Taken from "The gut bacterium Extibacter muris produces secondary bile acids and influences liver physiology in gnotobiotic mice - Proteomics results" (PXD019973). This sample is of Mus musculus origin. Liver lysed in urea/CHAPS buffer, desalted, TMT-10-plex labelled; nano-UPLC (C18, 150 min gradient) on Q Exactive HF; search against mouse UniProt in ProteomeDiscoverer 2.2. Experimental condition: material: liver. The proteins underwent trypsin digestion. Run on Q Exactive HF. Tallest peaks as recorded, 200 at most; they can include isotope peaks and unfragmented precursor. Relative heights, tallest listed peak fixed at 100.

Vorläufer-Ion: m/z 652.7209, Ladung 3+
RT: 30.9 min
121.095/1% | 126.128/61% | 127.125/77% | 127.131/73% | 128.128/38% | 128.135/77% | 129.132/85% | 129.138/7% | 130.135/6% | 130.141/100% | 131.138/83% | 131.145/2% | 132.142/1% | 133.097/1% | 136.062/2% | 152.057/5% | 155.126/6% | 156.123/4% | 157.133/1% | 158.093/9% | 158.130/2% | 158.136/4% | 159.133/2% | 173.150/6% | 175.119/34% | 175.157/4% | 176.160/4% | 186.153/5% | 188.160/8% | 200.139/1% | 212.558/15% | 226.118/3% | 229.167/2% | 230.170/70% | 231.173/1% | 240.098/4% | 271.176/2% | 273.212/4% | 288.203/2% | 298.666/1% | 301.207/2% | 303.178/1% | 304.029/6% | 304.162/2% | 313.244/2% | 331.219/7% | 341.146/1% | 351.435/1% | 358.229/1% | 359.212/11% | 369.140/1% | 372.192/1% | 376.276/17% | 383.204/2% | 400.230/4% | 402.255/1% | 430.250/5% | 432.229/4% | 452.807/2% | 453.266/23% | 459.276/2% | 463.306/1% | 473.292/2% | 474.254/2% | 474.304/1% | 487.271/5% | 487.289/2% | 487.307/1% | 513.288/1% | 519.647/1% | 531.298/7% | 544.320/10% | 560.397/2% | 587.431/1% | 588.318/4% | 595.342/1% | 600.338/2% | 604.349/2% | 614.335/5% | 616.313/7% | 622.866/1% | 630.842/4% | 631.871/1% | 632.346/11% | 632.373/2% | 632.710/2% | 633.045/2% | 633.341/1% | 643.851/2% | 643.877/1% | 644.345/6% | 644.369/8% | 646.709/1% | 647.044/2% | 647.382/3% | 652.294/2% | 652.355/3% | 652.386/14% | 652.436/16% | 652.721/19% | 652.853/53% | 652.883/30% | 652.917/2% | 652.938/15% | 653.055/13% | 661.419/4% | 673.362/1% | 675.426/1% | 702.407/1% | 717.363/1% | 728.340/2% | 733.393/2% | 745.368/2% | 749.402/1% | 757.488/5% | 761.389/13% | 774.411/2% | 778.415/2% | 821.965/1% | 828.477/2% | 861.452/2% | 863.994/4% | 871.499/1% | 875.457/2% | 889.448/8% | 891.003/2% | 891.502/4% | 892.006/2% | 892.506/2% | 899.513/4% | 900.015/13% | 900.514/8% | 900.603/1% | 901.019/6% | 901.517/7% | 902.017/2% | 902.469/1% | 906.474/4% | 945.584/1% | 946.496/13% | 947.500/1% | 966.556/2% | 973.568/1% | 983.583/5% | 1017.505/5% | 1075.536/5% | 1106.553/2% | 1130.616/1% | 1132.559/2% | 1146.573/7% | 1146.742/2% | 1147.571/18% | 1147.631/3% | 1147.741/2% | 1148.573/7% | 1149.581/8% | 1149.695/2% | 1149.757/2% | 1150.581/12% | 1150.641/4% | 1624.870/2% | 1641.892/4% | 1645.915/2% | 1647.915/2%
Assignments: {"175.119": "y_1 +R", "303.178": "y_2 +Q", "400.230": "y_3 +P", "757.488": "y_4 +K(tmt)", "983.583": "y_6 +PE", "828.477": "y_10²⁺", "301.207": "b_1 +(tmt)-A", "358.229": "b_2 +G", "487.271": "b_3 +E", "616.313": "b_4 +E", "973.568": "b_5 +K(tmt)", "487.289": "b_5²⁺", "600.338": "b_7²⁺ +PE", "158.093": "y_1-NH3", "383.204": "y_3-NH3", "966.556": "y_6-NH3", "273.212": "a_1", "459.276": "a_3", "588.318": "a_4", "652.721": "precursor³⁺", "230.170": "intact tag", "126.128": "reporter", "127.125": "reporter", "127.131": "reporter", "128.128": "reporter", "128.135": "reporter", "129.132": "reporter", "129.138": "reporter", "130.135": "reporter", "130.141": "reporter", "131.138": "reporter", "131.145": "reporter", "132.142": "reporter iso1", "231.173": "intact tag iso1"}
Assignment: (tmt)-AGEEK(tmt)PEK(tmt)PQR (0.99)
Theoretical neutral mass: 1955.1409 Da
Error: +0.0 ppm
Intensity explained: 56%
Backbone bonds with an ion: 9 of 10
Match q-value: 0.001
From protein: PEST proteolytic signal-containing nuclear protein (Pcnp, Q6P8I4)
Position in protein: 6-16
Observed mass: 1955.141 Da
Further peaks fit a co-eluting peptide: (tmt)-EATTEQQLR, charge 2, m/z 652.85; its peaks: y_2 288.203, b_2 430.250, b_3 531.298, y_4 544.320, b_4 632.346, y_5 673.362, b_5 761.389, y_6 774.411, y_7 875.457, b_6 889.448, y_8 946.496, b_7 1017.505